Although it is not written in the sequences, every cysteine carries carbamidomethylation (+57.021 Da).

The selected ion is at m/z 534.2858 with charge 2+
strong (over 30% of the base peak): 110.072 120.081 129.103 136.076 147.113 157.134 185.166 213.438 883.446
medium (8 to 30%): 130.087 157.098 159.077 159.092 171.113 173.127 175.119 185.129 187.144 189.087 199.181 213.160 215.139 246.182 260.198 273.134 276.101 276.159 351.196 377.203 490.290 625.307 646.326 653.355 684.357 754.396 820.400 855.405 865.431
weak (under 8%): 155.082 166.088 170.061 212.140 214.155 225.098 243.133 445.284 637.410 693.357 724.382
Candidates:
#1 AIETYLTEK | 99%
Chemical formula: C48H78N10O17 | Calculated monoisotopic mass: 1066.5546 Da | Precursor mass error: +2.3 ppm | Cleavages seen: 7 of 8 | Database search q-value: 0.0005 | Protein match: Complement component C7 (c7a, A0A8N7UT40)
Peak identities: 129.10 (y1-H2O), 130.09 (y1-NH3), 136.08 (imm Y), 147.11 (y1), 157.13 (a2), 185.13 (b2), 276.16 (y2), 377.20 (y3), 490.29 (y4), 653.36 (y5), 754.40 (y6), 865.43 (y7-H2O), 883.45 (y7)

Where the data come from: The analysed material came from Danio rerio. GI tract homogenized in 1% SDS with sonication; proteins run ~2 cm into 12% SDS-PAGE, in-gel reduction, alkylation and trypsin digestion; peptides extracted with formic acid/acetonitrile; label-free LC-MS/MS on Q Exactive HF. Sample conditions: material: gastrointestinal tract. The peptides come from proteins digested with trypsin. Acquisition: HCD on Q Exactive HF.